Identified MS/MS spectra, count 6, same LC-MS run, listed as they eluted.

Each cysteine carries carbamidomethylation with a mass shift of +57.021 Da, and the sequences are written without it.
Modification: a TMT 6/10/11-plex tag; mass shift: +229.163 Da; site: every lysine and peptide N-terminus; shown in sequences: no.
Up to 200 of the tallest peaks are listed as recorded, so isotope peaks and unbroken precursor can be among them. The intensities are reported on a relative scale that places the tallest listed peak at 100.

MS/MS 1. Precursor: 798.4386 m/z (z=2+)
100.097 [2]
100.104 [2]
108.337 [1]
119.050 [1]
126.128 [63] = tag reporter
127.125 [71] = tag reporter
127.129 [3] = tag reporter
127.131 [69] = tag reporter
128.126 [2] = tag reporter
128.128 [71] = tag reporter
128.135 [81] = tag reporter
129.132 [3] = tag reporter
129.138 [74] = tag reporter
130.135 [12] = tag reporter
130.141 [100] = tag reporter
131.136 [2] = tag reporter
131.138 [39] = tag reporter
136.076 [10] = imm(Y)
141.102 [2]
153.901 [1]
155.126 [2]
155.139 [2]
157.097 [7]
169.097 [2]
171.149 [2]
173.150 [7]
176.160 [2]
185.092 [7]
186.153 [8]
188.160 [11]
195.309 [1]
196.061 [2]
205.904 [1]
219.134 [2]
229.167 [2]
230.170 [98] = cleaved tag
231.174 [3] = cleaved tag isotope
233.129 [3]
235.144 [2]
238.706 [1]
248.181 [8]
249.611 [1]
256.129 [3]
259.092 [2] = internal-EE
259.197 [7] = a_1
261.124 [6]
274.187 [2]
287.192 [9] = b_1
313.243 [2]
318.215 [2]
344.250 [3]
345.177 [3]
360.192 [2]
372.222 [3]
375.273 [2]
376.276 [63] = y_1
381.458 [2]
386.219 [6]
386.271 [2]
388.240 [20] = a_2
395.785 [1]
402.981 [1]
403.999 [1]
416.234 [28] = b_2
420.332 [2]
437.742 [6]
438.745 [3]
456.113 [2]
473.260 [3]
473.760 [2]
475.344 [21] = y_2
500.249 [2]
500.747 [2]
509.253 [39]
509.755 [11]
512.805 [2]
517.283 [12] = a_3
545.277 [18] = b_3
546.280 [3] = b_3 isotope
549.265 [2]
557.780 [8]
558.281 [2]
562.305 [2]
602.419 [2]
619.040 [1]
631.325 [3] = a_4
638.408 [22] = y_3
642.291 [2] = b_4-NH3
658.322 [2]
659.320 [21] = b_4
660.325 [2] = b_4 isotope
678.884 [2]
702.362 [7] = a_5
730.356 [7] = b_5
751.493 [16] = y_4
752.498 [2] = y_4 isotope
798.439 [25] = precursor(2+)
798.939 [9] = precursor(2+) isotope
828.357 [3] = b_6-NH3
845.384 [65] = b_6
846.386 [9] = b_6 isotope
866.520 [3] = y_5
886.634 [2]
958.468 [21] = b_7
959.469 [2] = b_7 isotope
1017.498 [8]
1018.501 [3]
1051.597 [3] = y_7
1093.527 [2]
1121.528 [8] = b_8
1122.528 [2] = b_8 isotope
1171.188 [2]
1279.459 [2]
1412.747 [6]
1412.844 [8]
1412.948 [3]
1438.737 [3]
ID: GEENADIYVK, probability 99%
Share of listed intensity explained: 81% | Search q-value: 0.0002

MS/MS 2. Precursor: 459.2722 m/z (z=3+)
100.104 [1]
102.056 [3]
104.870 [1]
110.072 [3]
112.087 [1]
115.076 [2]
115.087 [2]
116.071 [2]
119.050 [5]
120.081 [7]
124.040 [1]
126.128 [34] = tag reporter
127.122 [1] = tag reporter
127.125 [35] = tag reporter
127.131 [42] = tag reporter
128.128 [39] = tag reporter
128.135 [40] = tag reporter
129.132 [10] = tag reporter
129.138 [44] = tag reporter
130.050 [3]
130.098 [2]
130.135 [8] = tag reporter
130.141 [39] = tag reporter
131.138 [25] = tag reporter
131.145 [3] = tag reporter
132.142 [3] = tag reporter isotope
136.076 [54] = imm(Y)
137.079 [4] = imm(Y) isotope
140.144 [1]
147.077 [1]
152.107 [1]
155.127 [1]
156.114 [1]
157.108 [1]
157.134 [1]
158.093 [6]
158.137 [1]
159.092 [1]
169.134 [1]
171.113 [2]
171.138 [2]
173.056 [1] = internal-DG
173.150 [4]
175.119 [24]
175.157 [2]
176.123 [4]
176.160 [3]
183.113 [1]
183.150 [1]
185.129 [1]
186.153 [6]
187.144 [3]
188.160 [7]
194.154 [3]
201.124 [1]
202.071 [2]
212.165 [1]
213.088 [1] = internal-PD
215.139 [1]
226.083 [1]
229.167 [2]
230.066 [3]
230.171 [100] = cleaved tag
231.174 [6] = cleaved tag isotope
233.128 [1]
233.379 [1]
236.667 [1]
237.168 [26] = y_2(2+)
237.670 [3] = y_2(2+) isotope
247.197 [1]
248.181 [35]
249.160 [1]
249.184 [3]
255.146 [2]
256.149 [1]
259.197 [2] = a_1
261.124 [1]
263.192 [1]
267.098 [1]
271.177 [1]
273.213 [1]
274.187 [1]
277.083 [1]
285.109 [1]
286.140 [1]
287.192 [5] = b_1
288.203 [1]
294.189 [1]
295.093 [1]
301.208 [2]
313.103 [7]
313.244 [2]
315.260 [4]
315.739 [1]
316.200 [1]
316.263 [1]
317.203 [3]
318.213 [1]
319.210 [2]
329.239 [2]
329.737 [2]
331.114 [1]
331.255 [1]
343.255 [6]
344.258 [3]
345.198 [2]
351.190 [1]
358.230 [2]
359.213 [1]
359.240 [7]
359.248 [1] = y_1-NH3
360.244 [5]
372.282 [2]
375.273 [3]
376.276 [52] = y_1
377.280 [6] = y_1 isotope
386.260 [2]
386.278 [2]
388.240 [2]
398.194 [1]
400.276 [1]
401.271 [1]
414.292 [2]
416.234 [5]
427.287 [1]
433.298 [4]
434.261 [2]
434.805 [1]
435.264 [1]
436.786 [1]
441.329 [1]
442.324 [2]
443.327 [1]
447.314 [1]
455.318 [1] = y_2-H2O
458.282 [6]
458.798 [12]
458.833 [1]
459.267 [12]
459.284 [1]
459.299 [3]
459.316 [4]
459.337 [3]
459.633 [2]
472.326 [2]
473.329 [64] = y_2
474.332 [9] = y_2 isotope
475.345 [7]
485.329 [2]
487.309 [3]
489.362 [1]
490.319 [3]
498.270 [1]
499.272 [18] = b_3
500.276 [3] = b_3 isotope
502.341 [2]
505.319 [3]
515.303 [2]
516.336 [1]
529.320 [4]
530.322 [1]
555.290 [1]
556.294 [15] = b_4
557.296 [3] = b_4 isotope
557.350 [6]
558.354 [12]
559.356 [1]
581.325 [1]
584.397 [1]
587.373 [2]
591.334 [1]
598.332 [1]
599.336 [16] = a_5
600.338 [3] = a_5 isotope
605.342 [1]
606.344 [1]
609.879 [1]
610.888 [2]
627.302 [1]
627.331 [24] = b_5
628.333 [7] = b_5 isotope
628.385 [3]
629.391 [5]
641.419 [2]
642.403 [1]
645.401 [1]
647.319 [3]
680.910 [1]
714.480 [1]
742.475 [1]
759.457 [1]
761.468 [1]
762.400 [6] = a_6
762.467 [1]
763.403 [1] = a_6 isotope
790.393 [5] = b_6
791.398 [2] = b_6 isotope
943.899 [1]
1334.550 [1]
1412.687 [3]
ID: GPDGAYLPK, probability 99%
Share of listed intensity explained: 67% | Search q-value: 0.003 | Protein match: Mitochondrial carrier protein (EMIHUDRAFT_455448, R1DIZ9)

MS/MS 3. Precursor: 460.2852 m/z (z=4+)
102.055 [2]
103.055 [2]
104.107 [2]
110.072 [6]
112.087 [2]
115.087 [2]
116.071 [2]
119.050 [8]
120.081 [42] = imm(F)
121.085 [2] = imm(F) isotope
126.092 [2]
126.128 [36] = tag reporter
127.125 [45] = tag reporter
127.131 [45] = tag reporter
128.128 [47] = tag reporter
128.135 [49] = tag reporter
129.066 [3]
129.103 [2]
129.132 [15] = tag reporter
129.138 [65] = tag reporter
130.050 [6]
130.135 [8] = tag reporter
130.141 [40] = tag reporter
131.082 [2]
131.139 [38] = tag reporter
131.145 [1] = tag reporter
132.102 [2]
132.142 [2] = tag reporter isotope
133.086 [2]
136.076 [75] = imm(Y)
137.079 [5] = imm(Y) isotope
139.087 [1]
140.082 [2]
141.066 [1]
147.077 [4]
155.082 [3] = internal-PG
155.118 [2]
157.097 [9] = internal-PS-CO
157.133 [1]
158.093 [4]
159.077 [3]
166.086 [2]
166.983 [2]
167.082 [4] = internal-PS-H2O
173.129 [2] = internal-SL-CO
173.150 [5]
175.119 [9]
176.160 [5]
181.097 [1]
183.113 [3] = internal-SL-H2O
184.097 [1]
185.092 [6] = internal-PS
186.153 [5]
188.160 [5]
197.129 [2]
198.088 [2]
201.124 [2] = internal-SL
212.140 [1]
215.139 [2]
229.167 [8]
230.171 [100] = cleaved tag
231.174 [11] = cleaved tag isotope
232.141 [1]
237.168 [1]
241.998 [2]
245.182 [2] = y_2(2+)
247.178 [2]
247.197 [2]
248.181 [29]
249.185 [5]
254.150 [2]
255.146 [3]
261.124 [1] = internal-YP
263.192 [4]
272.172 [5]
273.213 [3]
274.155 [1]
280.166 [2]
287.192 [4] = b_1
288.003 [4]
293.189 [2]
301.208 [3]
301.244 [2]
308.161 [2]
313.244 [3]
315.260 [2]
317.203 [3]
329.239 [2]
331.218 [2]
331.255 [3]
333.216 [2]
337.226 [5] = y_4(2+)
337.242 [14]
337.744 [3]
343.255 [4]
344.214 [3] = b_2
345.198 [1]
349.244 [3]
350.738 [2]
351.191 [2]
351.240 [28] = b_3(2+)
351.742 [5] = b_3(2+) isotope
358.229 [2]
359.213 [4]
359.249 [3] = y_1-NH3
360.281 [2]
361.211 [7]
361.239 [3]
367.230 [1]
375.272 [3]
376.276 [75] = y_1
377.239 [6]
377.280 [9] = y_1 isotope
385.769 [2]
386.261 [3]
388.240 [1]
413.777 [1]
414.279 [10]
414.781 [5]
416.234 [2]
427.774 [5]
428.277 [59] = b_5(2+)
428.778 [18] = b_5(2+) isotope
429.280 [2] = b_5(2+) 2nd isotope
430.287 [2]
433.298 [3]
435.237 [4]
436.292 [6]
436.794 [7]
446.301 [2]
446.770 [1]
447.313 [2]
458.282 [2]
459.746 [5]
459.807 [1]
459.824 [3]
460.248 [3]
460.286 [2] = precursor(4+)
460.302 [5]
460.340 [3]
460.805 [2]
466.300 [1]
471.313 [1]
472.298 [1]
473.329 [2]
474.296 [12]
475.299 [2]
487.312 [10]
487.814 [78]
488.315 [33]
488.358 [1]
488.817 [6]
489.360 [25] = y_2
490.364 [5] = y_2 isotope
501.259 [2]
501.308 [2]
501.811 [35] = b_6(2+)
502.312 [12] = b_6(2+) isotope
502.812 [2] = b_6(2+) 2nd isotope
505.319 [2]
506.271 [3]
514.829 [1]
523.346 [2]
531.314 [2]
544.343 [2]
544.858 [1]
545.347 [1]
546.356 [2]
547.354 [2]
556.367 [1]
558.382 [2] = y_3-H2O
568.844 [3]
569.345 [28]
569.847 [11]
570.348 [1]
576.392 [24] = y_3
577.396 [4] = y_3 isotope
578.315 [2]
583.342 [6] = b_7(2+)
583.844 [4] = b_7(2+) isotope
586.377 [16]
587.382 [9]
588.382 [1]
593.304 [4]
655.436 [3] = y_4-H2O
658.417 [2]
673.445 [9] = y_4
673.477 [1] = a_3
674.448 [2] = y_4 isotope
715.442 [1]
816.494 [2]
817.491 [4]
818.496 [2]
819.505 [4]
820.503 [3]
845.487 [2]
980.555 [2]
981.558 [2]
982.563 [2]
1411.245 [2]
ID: GGKPGFYPSLK, probability 99%
Share of listed intensity explained: 62% | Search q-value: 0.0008

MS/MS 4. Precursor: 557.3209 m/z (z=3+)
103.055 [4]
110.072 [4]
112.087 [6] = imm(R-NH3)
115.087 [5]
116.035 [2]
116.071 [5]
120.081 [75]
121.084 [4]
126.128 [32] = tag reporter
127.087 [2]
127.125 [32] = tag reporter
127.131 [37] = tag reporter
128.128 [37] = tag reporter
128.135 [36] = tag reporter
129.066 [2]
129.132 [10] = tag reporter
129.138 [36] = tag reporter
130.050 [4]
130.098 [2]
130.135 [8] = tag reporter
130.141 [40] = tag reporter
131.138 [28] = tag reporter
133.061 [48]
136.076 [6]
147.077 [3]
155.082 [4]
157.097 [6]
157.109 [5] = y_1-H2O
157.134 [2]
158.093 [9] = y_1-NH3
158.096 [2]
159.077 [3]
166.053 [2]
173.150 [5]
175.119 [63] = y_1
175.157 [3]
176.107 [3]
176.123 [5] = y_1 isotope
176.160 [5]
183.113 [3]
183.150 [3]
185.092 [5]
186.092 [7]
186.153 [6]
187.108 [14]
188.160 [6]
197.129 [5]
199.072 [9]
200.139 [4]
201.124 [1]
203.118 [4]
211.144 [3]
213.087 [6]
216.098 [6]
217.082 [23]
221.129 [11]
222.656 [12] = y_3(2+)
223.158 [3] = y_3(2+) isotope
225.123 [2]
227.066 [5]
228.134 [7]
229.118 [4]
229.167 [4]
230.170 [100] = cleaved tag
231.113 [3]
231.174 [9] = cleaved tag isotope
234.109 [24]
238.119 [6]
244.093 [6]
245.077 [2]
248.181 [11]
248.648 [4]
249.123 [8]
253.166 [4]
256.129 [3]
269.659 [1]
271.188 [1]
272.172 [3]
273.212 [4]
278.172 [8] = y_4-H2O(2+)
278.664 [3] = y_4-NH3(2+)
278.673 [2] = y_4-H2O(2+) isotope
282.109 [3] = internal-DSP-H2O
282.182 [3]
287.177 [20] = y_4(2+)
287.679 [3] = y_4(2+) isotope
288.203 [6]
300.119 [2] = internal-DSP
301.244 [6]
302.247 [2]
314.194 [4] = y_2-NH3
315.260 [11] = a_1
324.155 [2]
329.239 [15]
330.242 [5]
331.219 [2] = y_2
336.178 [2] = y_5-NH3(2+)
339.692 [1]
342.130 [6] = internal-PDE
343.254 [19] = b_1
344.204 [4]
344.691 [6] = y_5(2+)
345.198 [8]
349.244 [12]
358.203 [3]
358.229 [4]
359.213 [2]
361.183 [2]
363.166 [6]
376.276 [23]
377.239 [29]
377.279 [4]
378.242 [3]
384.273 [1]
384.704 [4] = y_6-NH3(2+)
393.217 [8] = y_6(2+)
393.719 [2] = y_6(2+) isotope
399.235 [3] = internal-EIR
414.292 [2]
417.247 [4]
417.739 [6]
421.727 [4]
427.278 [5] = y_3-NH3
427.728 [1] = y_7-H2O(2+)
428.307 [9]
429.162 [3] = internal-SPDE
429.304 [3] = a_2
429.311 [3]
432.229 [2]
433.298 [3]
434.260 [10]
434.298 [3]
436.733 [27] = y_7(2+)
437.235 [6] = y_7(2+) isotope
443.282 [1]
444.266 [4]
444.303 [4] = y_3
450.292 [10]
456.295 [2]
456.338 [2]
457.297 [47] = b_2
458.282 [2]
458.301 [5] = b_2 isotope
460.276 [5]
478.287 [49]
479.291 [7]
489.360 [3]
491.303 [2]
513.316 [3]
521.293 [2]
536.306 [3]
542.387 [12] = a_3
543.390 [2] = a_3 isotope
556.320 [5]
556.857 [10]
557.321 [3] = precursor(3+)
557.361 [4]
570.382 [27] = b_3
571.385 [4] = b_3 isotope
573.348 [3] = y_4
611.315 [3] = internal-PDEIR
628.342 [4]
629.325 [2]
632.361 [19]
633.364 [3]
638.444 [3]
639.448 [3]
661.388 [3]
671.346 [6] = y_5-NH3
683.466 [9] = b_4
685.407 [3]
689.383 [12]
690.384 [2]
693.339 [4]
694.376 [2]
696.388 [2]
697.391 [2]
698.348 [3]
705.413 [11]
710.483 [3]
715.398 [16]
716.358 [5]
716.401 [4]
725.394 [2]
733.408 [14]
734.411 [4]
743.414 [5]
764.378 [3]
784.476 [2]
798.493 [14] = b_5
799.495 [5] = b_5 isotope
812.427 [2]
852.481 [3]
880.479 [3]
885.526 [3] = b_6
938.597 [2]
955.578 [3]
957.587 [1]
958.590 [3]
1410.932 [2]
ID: INLLDSPDEIRR, probability 99%
Share of listed intensity explained: 48% | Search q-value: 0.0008

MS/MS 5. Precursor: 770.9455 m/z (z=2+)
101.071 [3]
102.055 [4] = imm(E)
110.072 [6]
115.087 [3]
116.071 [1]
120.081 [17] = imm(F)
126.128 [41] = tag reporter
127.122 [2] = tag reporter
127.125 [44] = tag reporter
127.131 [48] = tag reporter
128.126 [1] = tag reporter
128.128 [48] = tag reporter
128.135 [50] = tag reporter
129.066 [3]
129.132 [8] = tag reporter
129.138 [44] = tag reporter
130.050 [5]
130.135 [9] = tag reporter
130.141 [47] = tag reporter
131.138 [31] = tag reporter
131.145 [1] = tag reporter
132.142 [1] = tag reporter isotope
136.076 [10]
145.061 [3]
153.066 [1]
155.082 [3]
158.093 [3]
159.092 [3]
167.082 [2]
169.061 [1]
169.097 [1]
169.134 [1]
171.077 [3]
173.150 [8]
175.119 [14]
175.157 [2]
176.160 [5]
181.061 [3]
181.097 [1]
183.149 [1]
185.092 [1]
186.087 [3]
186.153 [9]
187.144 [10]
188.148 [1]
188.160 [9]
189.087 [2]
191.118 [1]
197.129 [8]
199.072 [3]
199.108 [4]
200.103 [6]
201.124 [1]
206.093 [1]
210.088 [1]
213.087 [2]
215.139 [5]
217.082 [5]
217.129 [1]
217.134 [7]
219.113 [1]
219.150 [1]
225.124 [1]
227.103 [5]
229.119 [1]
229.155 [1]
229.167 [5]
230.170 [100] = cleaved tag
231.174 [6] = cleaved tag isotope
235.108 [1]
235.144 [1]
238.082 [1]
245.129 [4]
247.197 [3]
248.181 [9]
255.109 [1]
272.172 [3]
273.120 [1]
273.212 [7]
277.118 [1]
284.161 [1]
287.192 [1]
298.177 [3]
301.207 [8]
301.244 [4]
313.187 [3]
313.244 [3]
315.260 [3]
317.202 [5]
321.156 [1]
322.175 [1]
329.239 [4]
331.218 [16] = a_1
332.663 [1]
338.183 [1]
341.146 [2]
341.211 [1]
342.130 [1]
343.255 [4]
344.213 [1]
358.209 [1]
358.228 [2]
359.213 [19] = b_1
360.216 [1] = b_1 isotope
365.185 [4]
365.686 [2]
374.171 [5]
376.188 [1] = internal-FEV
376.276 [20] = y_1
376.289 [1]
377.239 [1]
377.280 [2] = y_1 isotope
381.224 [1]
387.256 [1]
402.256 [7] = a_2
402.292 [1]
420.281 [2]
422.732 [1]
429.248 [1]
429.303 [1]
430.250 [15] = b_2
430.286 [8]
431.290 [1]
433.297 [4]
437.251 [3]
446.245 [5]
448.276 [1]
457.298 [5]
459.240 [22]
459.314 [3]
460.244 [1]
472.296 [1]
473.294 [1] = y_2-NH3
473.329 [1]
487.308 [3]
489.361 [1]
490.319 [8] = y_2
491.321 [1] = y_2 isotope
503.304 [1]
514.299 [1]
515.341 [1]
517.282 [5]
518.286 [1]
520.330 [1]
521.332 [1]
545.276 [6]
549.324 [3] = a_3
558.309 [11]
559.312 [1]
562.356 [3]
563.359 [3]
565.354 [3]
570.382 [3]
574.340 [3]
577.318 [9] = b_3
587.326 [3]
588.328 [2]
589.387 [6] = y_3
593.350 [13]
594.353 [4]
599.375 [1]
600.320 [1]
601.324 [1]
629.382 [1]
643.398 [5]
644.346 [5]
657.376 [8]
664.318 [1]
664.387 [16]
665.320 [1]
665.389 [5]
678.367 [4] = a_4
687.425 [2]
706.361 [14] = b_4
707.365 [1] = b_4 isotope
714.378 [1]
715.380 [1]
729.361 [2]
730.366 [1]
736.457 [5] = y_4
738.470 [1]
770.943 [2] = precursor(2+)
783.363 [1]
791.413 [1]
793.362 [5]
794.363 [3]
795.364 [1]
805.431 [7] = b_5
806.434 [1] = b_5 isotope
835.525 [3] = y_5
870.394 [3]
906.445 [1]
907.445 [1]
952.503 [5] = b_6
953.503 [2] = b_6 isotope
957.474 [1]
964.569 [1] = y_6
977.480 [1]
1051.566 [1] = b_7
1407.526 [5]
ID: EAFEVFVNK, probability 99%
Share of listed intensity explained: 57% | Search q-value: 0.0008

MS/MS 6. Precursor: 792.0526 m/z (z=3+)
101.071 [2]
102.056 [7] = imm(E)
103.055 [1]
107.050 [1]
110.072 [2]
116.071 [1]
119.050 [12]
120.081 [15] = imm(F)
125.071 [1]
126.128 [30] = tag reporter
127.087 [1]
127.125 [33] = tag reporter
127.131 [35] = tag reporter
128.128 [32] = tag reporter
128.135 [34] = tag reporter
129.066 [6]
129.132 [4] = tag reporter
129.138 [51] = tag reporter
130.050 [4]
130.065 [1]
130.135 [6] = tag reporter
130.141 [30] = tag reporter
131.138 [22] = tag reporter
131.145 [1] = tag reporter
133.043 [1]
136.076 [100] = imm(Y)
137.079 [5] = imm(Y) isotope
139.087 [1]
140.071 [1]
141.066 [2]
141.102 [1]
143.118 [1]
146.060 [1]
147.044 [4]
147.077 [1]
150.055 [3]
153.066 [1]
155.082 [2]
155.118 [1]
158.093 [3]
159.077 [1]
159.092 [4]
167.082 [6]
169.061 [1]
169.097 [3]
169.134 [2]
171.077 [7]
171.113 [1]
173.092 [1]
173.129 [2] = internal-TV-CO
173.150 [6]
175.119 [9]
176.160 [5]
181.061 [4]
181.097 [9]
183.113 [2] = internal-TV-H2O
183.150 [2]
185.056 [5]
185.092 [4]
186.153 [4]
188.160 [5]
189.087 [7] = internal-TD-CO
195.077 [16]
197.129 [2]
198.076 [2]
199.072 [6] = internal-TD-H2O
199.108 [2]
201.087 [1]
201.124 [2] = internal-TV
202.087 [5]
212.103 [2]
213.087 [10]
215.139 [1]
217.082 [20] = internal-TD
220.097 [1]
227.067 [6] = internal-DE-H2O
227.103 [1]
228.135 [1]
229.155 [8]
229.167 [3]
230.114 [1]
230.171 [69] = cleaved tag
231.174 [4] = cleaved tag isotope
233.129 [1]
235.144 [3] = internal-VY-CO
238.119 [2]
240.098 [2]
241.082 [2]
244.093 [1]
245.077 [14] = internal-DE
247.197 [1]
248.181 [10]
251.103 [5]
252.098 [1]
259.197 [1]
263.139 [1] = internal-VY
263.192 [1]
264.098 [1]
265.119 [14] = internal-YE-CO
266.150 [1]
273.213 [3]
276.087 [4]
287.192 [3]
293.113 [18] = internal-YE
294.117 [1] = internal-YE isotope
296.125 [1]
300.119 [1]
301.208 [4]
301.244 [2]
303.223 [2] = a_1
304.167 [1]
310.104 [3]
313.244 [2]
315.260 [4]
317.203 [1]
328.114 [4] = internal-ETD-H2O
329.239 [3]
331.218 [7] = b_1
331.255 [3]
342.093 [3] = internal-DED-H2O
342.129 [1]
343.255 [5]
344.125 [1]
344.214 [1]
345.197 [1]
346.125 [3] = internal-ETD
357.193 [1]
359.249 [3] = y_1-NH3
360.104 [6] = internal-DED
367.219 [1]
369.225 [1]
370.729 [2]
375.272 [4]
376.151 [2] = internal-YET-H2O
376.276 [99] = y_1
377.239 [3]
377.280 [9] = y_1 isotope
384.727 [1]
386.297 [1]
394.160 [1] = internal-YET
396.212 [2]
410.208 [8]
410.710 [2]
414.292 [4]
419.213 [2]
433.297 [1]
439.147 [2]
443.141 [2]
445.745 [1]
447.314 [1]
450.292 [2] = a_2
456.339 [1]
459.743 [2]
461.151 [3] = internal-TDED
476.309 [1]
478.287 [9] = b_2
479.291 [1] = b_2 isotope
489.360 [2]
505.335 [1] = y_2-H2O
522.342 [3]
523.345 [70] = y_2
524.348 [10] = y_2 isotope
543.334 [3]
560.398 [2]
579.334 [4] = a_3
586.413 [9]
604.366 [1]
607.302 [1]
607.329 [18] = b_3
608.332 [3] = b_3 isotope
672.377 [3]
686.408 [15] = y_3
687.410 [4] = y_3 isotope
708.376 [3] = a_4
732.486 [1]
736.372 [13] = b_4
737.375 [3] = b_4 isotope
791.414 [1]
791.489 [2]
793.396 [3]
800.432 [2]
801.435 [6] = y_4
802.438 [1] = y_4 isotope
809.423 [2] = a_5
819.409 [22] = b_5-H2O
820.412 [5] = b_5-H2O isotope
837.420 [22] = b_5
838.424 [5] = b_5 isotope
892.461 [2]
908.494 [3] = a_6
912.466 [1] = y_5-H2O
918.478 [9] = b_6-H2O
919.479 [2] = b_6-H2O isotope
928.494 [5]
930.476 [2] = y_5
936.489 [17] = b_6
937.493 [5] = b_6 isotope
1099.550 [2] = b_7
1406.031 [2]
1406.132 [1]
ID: TFEETVYETDEDYFK, probability 99%
Share of listed intensity explained: 74% | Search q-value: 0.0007

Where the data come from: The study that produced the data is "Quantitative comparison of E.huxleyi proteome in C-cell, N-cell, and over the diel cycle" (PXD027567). The sample originates from Emiliania huxleyi. The digesting enzyme was trypsin. Instrument: Q Exactive HF (fragmentation by HCD).